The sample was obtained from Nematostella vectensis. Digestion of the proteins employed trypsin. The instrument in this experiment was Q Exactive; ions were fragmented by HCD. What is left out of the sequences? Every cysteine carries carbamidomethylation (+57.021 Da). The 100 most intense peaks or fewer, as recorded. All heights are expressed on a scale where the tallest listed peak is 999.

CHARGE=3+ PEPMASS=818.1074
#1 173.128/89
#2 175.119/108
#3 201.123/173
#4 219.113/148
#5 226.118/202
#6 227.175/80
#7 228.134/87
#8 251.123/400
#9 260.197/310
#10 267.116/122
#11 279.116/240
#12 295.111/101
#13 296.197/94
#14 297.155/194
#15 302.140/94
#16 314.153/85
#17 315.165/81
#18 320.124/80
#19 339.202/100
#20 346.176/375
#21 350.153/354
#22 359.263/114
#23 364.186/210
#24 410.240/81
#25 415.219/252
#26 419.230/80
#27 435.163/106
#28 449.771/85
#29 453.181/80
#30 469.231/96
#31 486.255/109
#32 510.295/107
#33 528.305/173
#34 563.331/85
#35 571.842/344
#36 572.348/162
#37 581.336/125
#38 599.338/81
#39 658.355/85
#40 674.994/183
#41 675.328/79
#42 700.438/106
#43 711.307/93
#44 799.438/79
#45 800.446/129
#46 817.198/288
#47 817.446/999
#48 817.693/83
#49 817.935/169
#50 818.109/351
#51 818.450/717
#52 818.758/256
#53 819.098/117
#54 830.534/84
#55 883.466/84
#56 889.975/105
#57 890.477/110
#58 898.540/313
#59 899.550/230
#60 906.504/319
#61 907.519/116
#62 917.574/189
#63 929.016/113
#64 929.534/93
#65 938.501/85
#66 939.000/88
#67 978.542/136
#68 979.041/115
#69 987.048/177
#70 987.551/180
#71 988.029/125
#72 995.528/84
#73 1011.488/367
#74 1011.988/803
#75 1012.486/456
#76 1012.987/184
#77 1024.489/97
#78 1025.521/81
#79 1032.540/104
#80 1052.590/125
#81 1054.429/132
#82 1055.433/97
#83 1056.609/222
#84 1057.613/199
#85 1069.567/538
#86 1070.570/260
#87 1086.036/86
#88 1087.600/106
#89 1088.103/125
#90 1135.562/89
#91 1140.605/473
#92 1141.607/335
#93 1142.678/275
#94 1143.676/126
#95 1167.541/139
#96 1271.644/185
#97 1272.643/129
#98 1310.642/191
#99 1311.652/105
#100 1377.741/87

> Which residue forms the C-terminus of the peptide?
Lysine (K)

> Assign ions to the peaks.
  251.12 a2
  260.20 y2
  279.12 b2
  339.20 int LPQ
  350.15 b3
  563.33 y11-NH3++
  571.84 y11++
  572.35 y11++ 13C
  818.11 precursor+++
  818.45 precursor+++ 13C
  830.53 y8
  917.57 y9
  929.02 y17++
  1087.60 y20++
  1088.10 y20++ 13C
  1142.68 y11
  1143.68 y11 13C
  1310.64 b11
  1311.65 b11 13C

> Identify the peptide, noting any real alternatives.
MFAFVDKDKDLPQSSAVSLILK
Confidence in the match: very strong, 99%

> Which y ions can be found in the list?
y2, y8, y9, y11, y17 and y20.

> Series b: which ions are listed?
b2, b3 and b11.